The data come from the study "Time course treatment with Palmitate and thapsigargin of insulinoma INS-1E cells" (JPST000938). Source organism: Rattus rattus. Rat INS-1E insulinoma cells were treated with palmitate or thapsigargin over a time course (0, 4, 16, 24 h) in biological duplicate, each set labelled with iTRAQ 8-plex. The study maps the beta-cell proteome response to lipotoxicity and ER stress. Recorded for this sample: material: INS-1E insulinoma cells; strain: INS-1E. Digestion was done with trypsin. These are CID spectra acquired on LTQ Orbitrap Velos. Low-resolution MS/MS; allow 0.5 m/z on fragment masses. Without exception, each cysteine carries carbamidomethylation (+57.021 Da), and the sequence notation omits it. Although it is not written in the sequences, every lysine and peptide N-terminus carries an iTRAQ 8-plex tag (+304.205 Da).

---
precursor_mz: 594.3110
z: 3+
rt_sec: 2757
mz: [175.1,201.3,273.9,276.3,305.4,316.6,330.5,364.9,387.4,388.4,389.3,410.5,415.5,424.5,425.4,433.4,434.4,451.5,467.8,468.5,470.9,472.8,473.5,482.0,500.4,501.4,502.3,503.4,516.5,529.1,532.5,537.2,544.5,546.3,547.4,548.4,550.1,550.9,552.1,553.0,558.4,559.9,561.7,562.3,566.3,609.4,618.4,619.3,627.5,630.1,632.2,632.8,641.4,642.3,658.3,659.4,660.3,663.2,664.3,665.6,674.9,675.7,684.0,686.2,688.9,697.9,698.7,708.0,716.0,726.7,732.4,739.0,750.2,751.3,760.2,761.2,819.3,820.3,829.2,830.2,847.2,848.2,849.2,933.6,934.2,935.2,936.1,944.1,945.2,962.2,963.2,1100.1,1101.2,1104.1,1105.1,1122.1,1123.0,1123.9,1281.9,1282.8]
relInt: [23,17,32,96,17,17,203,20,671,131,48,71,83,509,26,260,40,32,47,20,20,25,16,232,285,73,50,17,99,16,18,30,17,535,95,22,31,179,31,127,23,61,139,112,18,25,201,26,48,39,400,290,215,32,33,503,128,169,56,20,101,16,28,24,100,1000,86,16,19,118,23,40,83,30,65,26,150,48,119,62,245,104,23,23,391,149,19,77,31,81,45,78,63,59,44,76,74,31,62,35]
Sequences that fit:
#1 QLICDPSYIPDR	99%
Modifications: only the fixed ones
Formula: C71[13C]7H125N20[15N]O24S
Theoretical neutral mass: 1779.9132 Da
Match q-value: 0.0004
Source protein: Rab GDP dissociation inhibitor alpha (Gdi1, P50398)
Protein positions: 279-290
Labelled peaks:
| m/z | ion |
|---|---|
| 697.9 | b9 2+ |
| 387.4 | y3 |
| 546.3 | b2 |
| 424.5 | y7 2+ |
| 659.4 | b3 |
| 632.2 | b8-H2O 2+ |
| 934.2 | b5 |
| 500.4 | y4 |
| 433.4 | b1 |
| 847.2 | y7 |
| 482.0 | y8 2+ |
| 641.4 | b8 2+ or b3-H2O |
| 330.5 | b3 2+ |
| 618.4 | y10 2+ |
| 550.9 | b7-H2O 2+ |
| 663.2 | y5 |
| 819.3 | b4 |
| 935.2 | b5 isotope |
| 561.7 | y9 2+ |
| 388.4 | y3 isotope |
| 660.3 | b3 isotope |
| 848.2 | y7 isotope |
| 674.9 | y11 2+ |
| 688.9 | b9-H2O 2+ |
| 516.5 | b6 2+ |
| 547.4 | b2 isotope |
| 750.2 | y6 |
| 962.2 | y8 |
| 501.4 | y4 isotope |
| 559.9 | b7 2+ |
| 664.3 | y5 isotope |
| 820.3 | b4 isotope |
| 963.2 | y8 isotope |
| 434.4 | b1 isotope |
| 751.3 | y6 isotope |
| 175.1 | y1 |